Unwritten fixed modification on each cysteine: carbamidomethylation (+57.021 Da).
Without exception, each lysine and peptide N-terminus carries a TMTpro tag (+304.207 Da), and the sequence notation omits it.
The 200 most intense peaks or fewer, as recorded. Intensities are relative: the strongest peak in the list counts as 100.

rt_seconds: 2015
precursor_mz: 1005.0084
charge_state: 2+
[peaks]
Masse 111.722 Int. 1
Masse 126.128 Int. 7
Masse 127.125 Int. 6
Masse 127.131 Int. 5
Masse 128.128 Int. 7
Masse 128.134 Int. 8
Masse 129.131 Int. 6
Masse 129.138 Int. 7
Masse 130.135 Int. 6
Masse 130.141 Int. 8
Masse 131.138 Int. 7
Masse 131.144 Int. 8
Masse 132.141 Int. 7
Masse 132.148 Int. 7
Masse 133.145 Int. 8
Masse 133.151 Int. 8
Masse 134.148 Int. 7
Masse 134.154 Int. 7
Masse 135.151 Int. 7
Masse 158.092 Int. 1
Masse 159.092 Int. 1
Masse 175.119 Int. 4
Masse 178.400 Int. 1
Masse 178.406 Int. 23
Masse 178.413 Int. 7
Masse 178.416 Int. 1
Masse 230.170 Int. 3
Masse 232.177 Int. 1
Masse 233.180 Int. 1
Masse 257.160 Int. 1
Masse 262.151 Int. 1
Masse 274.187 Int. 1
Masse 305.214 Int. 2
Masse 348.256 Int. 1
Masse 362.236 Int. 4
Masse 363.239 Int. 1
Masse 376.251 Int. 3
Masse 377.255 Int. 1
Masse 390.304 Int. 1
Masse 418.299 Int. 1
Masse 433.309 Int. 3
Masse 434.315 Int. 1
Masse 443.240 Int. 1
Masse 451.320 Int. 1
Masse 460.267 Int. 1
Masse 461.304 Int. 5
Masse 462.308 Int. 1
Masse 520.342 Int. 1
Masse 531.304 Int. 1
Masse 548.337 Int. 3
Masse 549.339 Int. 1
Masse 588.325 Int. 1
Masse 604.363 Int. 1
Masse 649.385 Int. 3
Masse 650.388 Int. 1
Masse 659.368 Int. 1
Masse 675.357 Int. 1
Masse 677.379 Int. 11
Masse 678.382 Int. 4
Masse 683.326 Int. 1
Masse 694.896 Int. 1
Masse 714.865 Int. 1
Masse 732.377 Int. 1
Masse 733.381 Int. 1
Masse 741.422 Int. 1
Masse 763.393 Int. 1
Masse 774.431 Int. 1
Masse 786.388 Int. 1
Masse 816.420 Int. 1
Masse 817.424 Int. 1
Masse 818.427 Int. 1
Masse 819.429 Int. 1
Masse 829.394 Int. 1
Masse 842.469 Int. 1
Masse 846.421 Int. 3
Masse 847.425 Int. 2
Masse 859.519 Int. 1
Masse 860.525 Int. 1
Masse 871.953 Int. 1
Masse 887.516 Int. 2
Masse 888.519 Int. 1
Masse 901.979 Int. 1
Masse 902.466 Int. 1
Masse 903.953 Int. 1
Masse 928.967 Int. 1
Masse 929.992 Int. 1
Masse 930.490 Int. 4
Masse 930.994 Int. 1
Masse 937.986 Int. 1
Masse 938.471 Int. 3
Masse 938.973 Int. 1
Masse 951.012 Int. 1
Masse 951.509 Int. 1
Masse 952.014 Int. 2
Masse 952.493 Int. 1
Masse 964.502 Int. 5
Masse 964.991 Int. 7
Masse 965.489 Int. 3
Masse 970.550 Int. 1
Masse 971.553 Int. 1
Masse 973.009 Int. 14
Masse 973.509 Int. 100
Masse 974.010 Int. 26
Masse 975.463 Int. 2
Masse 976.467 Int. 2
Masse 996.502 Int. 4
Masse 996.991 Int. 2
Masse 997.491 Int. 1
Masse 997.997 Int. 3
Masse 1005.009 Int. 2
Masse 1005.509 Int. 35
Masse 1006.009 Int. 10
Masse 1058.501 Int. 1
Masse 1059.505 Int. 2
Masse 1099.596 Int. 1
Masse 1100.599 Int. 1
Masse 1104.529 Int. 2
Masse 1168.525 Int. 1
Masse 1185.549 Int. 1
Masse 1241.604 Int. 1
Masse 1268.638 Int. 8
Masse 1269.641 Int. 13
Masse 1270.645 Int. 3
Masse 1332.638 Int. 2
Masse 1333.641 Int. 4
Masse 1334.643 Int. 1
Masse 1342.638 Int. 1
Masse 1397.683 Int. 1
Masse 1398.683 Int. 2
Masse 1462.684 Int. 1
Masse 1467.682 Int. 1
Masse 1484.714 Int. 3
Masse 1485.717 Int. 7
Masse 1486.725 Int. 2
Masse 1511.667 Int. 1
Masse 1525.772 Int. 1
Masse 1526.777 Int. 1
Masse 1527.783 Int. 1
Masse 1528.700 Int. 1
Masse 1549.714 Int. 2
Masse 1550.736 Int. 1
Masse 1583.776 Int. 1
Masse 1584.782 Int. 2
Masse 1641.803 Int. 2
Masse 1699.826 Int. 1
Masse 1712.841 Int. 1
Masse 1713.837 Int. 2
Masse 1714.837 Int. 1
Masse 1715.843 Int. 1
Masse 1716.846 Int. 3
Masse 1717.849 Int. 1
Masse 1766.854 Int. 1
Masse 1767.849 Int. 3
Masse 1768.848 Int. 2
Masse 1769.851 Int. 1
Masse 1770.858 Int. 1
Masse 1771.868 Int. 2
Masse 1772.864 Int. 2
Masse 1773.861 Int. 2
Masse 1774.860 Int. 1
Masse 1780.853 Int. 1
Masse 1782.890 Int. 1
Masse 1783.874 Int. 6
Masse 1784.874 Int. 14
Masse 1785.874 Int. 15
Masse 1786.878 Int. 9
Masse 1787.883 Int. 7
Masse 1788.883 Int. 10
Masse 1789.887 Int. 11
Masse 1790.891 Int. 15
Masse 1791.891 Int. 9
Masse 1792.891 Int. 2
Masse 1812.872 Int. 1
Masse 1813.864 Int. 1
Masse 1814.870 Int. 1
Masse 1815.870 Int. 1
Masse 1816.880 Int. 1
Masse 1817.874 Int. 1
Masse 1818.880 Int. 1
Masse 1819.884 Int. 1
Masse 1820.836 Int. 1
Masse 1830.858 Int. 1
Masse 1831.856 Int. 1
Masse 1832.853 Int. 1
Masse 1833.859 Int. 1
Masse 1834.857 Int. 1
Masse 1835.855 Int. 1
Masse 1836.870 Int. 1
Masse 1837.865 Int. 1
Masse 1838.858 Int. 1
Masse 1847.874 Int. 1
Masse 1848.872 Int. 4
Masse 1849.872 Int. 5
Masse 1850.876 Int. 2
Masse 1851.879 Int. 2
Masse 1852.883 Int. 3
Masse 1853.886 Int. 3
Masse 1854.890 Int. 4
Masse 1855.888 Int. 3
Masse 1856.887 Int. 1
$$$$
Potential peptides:
* GVSEPLM(+15.99)ENGSGAWVR (0.90)
Mods: oxidation on M7
Source protein: Lysosomal alpha-mannosidase (MAN2B1, O00754)
Order not shown by the fragments: none
Identified fragments: 175.12 (y1); 274.19 (y2); 460.27 (y3); 531.30 (y4); 588.33 (y5); 675.36 (y6); 732.38 (y7); 846.42 (y8); 975.46 (y9); 1332.64 (y12); 362.24 (b1); 461.30 (b2); 548.34 (b3); 677.38 (b4); 774.43 (b5); 887.52 (b6); 158.09 (y1-NH3); 257.16 (y2-NH3); 443.24 (y3-NH3); 829.39 (y8-NH3); 1058.50 (y10-CH4SO); 1268.64 (y12-CH4SO); 1397.68 (y13-CH4SO); 1484.71 (y14-CH4SO); 1583.78 (y15-CH4SO); 659.37 (b4-H2O); 970.55 (b7-CH4SO); 1099.60 (b8-CH4SO); 1817.87 (b15-NH3); 433.31 (a2); 520.34 (a3); 649.39 (a4); 859.52 (a6); 973.01 (prec-CH4SO++); 996.50 (prec-NH3++); 1005.01 (prec++); 159.09 (W immonium); 305.21 (cleaved tag); 126.13 (tag reporter); 127.13 (tag reporter); 127.13 (tag reporter); 128.13 (tag reporter); 128.13 (tag reporter); 129.13 (tag reporter); 129.14 (tag reporter); 130.14 (tag reporter); 130.14 (tag reporter); 131.14 (tag reporter); 131.14 (tag reporter); 132.14 (tag reporter); 132.15 (tag reporter); 133.15 (tag reporter); 133.15 (tag reporter); 134.15 (tag reporter); 134.15 (tag reporter); 135.15 (tag reporter); 363.24 (b1 isotope); 434.32 (a2 isotope); 462.31 (b2 isotope); 549.34 (b3 isotope); 650.39 (a4 isotope); 678.38 (b4 isotope); 733.38 (y7 isotope); 847.43 (y8 isotope); 860.53 (a6 isotope); 888.52 (b6 isotope); 971.55 (b7-CH4SO isotope); 976.47 (y9 isotope); 1100.60 (b8-CH4SO isotope); 1818.88 (b15-NH3 isotope); 1819.88 (b15-NH3 2nd isotope)

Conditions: Organism: Homo sapiens. Recorded for this sample: strain: HCT116; material: cell lysate; extract: soluble fraction after 48-58 °C heat gradient; multiplexed treatments: water control, O-acetyl-ADP-ribose, ADP-ribose, nicotinamide, NAD, AMP (1 mM each). Digested with trypsin. MS instrument: Orbitrap Fusion Lumos | fragmentation: HCD.